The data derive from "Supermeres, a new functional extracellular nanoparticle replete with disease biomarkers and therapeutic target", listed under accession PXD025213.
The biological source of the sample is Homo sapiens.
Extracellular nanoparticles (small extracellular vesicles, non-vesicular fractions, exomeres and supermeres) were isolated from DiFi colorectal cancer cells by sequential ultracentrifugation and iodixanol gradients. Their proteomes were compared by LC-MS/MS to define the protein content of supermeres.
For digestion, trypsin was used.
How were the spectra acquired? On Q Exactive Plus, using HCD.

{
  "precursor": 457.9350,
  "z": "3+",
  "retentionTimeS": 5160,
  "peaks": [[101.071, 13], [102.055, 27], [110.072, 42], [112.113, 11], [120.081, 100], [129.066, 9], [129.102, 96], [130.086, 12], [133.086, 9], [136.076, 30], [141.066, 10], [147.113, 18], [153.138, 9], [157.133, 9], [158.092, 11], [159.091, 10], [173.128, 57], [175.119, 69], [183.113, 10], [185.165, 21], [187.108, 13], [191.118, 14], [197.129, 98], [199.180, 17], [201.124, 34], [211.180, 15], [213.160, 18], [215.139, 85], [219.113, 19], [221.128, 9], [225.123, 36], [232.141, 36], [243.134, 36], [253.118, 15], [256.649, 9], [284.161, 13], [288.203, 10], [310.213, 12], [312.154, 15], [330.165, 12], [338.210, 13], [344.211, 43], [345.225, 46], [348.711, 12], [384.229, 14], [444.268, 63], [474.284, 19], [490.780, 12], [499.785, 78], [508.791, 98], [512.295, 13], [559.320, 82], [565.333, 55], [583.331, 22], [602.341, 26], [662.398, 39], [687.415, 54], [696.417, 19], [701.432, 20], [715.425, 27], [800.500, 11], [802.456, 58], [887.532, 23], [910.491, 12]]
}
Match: ELIESIKDVIGR - firm
Modifications: none | Chemical formula: C60H106N16O20 | Mass error: +4.5 ppm | Bonds covered: 9 of 11 | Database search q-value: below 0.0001 | From protein: F-actin-uncapping protein LRRC16A (CARMIL1, Q5VZK9) | Location: 11-22 | Organism: Homo sapiens | Precursor neutral mass: 1370.783 Da
Fragment assignments:
  102.06 a(1)
  158.09 y(1)-NH3
  175.12 y(1)
  185.17 int. VI-CO
  213.16 int. VI
  215.14 a(2)
  225.12 b(2)-H2O
  232.14 y(2)
  243.13 b(2)
  312.15 int. IES-H2O
  330.17 int. IES
  338.21 b(3)-H2O
  344.21 y(6)(2+)
  345.23 y(3)
  444.27 y(8)(2+)
  499.79 y(9)-H2O(2+)
  508.79 y(9)(2+)
  559.32 y(5)
  565.33 y(10)(2+)
  687.42 y(6)
  800.50 y(7)
  887.53 y(8)
  910.49 b(8)-H2O
Probably co-isolated: ISLQWLR [z=2] - b(2) 201.12, y(2) 288.20, y(3) 474.28, y(4) 602.34, y(5) 715.43, y(6) 802.46